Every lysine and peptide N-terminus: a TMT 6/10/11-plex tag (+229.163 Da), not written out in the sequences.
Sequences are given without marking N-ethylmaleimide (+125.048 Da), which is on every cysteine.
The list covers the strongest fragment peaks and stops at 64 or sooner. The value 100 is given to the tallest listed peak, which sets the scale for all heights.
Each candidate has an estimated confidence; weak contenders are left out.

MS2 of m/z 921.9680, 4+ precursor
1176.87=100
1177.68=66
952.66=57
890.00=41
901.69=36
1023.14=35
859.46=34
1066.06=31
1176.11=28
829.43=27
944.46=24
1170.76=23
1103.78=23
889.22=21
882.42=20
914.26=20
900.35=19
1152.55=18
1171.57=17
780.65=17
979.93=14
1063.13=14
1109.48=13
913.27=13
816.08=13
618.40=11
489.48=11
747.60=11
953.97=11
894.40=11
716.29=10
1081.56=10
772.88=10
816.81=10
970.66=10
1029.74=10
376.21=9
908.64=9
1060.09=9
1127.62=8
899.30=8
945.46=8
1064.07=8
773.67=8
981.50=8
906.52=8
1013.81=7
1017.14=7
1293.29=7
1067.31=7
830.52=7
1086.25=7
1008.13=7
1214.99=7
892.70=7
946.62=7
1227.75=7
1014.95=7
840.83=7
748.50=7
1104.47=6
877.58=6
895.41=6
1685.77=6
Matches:
#1 GGVLSADDKEEMCRIEEEQSFEELK selected as M+1: probable
Monoisotopic mass: 3682.8315 Da
Share of listed intensity explained: 46%
Bonds covered: 13 of 24
Measured neutral mass: 3683.843 Da (M+1 peak)
Stretches of unproven order: G1-V3, L4-D7, K9-E10, M12-E17
Ions assigned:
1176.87=100 (?)
1177.68=66 (?)
952.66=57 (y18+++)
890.00=41 (?)
901.69=36 (b19+++)
1023.14=35 (b22+++)
859.46=34 (b18+++)
1066.06=31 (b23+++)
1176.11=28 (?)
829.43=27 (b7)
944.46=24 (b8)
1170.76=23 (?)
1103.78=23 (b24+++)
889.22=21 (?)
882.42=20 (?)
914.26=20 (y17+++)
900.35=19 (?)
1152.55=18 (?)
1171.57=17 (?)
780.65=17 (b11++)
979.93=14 (b21+++)
1063.13=14 (y14++)
1109.48=13 (y7)
913.27=13 (?)
816.08=13 (b17+++)
618.40=11 (y3)
489.48=11 (y2)
747.60=11 (y4)
953.97=11 (?)
894.40=11 (y5)
716.29=10 (b10++)
1081.56=10 (y22+++)
772.88=10 (?)
816.81=10 (?)
970.66=10 (?)
1029.74=10 (?)
376.21=9 (y1)
908.64=9 (?)
1060.09=9 (?)
1127.62=8 (y15++)
899.30=8 (?)
945.46=8 (b8 13C)
1064.07=8 (?)
773.67=8 (?)
981.50=8 (y6)
906.52=8 (?)
1013.81=7 (?)
1017.14=7 (?)
1293.29=7 (?)
1067.31=7 (?)
830.52=7 (b7 13C)
1086.25=7 (?)
1008.13=7 (?)
1214.99=7 (?)
892.70=7 (?)
946.62=7 (?)
1227.75=7 (?)
1014.95=7 (?)
840.83=7 (?)
748.50=7 (y4 13C)
1104.47=6 (?)
877.58=6 (y5-NH3)
895.41=6 (y5 13C)
1685.77=6 (?)

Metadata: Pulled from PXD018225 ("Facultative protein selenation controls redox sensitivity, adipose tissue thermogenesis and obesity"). The biological material was derived from Mus musculus. The digestion used trypsin. Fragmentation was carried out by CID, with LTQ Orbitrap Velos as the instrument. Fragment masses are of low resolution, good to about 0.5 m/z.